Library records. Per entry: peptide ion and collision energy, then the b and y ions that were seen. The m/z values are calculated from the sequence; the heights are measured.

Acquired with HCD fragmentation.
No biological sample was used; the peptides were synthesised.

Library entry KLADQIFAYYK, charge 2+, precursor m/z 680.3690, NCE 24
{147.113, 27} = y(1)
{242.186, 24} = b(2)
{310.176, 47} = y(2)
{313.223, 9} = b(3)
{428.250, 44} = b(4)
{444.253, 4} = b(8) 2+
{473.239, 20} = y(3)
{525.785, 4} = b(9) 2+
{544.277, 15} = y(4)
{556.309, 4} = b(5)
{607.316, 2} = b(10) 2+
{616.322, 5} = y(10) 2+
{669.393, 15} = b(6)
{691.345, 31} = y(5)
{804.429, 14} = y(6)
{816.461, 12} = b(7)
{887.499, 25} = b(8)
{932.488, 45} = y(7)
{1047.515, 25} = y(8)
{1050.562, 48} = b(9)
{1118.552, 100} = y(9)
{1213.625, 30} = b(10)
{1231.636, 65} = y(10)

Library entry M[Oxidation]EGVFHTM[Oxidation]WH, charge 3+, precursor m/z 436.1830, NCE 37
{156.077, 100} = y(1)
{277.085, 3} = b(2)
{334.107, 1} = b(3)
{342.156, 15} = y(2)
{364.153, 6} = y(5) 2+
{437.687, 3} = y(6) 2+
{483.196, 2} = b(8) 2+
{489.191, 3} = y(3)
{580.244, 3} = b(5)
{580.253, 3} = y(9) 2+
{590.239, 9} = y(4)
{727.298, 3} = y(5)

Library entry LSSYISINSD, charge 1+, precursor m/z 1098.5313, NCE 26
{201.123, 18} = b(2)
{221.077, 3} = y(2)
{288.155, 9} = b(3)
{335.120, 38} = y(3)
{448.204, 9} = y(4)
{451.219, 100} = b(4)
{535.236, 37} = y(5)
{564.303, 53} = b(5)
{648.320, 22} = y(6)
{651.335, 43} = b(6)
{764.419, 21} = b(7)
{811.383, 7} = y(7)
{878.462, 14} = b(8)
{898.415, 3} = y(8)
{965.494, 13} = b(9)